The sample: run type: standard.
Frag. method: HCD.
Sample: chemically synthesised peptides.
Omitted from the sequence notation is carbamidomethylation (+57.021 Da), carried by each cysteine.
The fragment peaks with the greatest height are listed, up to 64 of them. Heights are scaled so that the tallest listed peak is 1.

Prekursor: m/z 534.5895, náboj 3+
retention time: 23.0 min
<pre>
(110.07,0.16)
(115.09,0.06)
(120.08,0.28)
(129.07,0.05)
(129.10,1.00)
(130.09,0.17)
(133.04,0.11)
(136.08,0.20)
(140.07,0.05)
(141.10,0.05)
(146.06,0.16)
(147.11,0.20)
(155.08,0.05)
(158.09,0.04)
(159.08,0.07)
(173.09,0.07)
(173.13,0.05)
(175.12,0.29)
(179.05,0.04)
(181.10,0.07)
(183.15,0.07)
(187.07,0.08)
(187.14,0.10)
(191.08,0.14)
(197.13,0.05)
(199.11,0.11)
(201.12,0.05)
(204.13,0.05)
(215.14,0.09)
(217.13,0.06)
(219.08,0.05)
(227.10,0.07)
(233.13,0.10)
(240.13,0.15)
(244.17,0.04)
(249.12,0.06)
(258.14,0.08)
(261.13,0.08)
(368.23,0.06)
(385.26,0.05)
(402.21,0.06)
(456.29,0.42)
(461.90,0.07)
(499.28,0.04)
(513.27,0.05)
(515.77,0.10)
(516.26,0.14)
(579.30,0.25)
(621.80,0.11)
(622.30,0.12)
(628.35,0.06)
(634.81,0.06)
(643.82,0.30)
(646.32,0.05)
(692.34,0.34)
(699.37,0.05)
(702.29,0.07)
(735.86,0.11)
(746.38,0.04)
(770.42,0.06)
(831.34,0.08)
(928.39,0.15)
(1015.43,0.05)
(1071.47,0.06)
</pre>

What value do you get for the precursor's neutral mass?
Applying (m/z − 1.00728) × 3 yields 1600.747 Da.

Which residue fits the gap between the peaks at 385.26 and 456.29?
The peaks are 71.03 apart, matching alanine (A) with residue mass 71.04.

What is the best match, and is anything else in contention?
MSPECARAAGDAPLR
Assignment confidence: 99%

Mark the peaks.
175.12 [y1] | 385.26 [y3] | 456.29 [y4] | 699.37 [y7] | 770.42 [y8] | 499.28 [y10²⁺] | 579.30 [y11²⁺] | 643.82 [y12²⁺] | 692.34 [y13²⁺] | 461.90 [y13³⁺] | 735.86 [y14²⁺] | 219.08 [b2] | 158.09 [y1-NH3] | 368.23 [y3-NH3] | 634.81 [y12-H2O²⁺] | 191.08 [a2] | 133.04 [Imm-C(cam)]